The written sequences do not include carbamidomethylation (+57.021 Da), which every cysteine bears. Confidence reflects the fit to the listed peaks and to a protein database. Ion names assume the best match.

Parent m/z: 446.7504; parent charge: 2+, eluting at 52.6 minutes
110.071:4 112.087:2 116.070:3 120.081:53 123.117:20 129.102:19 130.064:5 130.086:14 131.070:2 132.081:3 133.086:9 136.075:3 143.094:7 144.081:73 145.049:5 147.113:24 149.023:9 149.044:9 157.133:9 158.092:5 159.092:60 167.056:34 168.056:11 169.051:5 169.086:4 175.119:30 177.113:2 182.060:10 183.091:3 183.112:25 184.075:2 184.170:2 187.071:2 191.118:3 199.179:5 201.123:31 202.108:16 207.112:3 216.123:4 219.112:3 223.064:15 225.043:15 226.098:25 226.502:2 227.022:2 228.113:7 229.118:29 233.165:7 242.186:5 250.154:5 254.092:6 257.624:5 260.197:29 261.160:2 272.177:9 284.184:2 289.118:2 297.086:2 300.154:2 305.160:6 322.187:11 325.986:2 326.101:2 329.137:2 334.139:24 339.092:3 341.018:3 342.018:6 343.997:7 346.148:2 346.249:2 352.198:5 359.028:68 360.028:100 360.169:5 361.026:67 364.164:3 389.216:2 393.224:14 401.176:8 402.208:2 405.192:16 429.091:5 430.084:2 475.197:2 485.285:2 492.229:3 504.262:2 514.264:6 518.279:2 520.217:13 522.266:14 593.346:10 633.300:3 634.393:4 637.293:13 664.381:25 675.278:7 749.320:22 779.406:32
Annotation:
| m/z | ion |
|---|---|
| 159.092 | Imm-W |
| 120.081 | Imm-F |
| 779.406 | y6 |
| 201.123 | a2 |
| 260.197 | y2 |
| 229.118 | b2 |
| 664.381 | y5 |
| 147.113 | y1 |
| 334.139 | internal DAF |
| 129.102 | y1-18 |
| 405.192 | internal AFW |
| 130.086 | y1-17 |
| 520.217 | internal DAFW |
| 593.346 | y4 |
| 242.186 | y2-18 |
| 633.300 | b5 |
| 300.154 | b3 |
| 518.279 | internal AFWL |
Possible sequences:
* LDAFWLK | 0.98
Modifications: none; Chemical formula: C45H65N9O10; Error: +0.9 ppm; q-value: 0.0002; From protein: Bridge-like lipid transfer protein family member 3A (BLTP3A, Q6BDS2); Organism: Homo sapiens; Measured neutral mass: 891.486 Da; Order taken from the database: F4-W5

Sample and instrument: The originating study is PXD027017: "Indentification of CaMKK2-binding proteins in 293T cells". The sample was prepared from Homo sapiens. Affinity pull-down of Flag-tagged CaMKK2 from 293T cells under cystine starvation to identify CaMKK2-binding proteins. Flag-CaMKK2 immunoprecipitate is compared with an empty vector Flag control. Digest: trypsin. Acquisition details: instrument Q Exactive, fragmentation HCD.